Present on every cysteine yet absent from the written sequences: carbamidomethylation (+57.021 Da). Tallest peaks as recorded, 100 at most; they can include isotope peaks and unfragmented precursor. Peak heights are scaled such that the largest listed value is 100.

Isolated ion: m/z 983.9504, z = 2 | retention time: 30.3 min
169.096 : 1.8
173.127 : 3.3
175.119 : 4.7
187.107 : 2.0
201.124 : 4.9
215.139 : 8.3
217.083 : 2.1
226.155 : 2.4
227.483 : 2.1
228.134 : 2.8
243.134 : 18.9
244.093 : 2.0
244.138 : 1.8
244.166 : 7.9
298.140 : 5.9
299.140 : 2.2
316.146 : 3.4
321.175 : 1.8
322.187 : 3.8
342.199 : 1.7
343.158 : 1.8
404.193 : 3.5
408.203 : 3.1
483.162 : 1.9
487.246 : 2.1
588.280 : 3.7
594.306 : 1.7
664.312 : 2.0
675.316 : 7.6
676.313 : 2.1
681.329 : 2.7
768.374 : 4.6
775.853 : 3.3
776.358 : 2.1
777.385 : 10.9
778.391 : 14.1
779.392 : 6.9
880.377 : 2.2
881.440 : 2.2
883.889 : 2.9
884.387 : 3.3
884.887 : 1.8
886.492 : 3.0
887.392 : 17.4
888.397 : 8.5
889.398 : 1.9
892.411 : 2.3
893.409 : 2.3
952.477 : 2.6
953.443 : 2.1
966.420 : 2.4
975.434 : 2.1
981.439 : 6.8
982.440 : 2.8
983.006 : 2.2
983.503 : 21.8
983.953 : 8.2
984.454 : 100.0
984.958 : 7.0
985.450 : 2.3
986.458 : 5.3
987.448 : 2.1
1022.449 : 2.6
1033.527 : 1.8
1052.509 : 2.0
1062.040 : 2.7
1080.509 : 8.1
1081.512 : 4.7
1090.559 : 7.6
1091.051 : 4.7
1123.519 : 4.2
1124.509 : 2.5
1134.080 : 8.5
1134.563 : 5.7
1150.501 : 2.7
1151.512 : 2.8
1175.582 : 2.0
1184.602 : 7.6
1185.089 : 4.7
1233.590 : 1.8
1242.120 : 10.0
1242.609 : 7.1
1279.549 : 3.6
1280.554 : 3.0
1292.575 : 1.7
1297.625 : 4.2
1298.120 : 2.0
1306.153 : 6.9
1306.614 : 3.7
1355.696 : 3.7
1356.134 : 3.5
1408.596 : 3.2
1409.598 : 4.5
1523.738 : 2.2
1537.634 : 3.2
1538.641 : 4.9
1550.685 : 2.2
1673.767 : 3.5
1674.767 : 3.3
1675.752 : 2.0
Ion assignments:
y8: 887.392
y8+i: 888.397
precursor^2: 983.953
b10: 1080.509
y2: 244.166
y6: 675.316
b9: 981.439
y9: 986.458
b2: 201.124
b10+i: 1081.512
y10: 1123.519
y5: 588.280
y3: 404.193
y16^2+i: 884.387
y14^2: 775.853
a2: 173.127
y16^2: 883.889
b9+i: 982.440
y2-H2O: 226.155
y14: 1550.685
a9: 953.443
y14^2+i: 776.358
precursor-NH3^2: 975.434
y6+i: 676.313
a10: 1052.509
y8+2i: 889.398
y16^2+2i: 884.887
b12: 1292.575
Shortlist:
1. SISEGPSWHVPDSPSCPK, probability 99%
Mods: only the fixed ones
Matched intensity: 24%
Bonds covered: 9 of 17
Observed mass: 1965.886 Da
Stretches of unproven order: S1-I2, S3-E4, G5-W8, P11-D12, P14-S15, P17-K18

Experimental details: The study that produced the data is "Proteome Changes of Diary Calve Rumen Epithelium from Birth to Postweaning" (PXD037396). Sample source (organism): Bos taurus. Sample details: strain: Holstein; material: rumen epithelium. Proteins were digested with trypsin. Instrument: Q Exactive HF (fragmentation by HCD).